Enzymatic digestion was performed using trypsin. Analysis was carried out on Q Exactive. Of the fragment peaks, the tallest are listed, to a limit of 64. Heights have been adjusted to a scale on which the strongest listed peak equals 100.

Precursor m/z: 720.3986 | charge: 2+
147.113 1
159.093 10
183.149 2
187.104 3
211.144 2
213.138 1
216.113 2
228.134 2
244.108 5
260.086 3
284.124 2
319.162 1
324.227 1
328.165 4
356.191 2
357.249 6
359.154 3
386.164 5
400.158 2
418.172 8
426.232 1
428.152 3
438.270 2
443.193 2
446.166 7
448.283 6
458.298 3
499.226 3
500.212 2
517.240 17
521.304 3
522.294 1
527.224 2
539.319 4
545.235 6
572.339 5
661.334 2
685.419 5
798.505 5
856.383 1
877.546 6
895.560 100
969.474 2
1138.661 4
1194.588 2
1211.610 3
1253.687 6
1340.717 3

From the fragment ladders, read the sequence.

Precursor record: m/z 720.3986 | charge 2+ | neutral mass 1438.783 Da.

y series, read from the C-terminus, starting from water plus a proton (19.018):
y1 147.113: +128.095 = K
y3 357.249: +210.136 = a gap that could be L/I + P
y4 458.298: +101.049 = T
y5 572.339: +114.041 = N
y6 685.419: +113.080 = L/I
y7 798.505: +113.086 = L/I
y8 895.560: +97.055 = P
y10 1138.661: +243.101 = a gap that could be D + Q, or E + N, or G + W
y11 1253.687: +115.026 = D
y12 1340.717: +87.030 = S
Final y -> MH+: 99.07 = V

With a proton (1.007) as the starting point, the b ladder from the N-terminus reads:
b? 359.154: +358.147 = a gap (residues unknown)
b? 545.235: +186.081 = W

Across the two ladders, b 359.154 to the complement of y 1138.661: 57.02 = G

Together the steps give VSDGWPLLNT<gap 210.136>K, with each open stretch written as its mass. Mass does not tell L from I, so L stands for either.

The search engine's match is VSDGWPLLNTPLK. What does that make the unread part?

PL accounts for the 210.136 gap (calc. 210.137).
Whole peptide: calculated 1438.782 Da, measured 1438.783.

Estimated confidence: 0.99
Fragment annotation: 147.11 (y1), 159.09 (imm(W)), 183.15 (int(PL-CO)), 211.14 (int(PL)), 216.11 (int(GW-CO)), 228.13 (int(LN)), 244.11 (int(GW)), 260.09 (int(SDG)), 284.12 (b3-H2O), 324.23 (int(PLL)), 357.25 (y3), 359.15 (b4), 426.23 (int(LNTP)), 438.27 (int(PLLN)), 446.17 (int(SDGW)), 448.28 (y8++), 458.30 (y4), 517.24 (a5), 527.22 (b5-H2O), 539.32 (int(PLLNT)), 545.24 (b5), 572.34 (y5), 685.42 (y6), 798.51 (y7), 877.55 (y8-H2O), 895.56 (y8), 1138.66 (y10), 1253.69 (y11), 1340.72 (y12)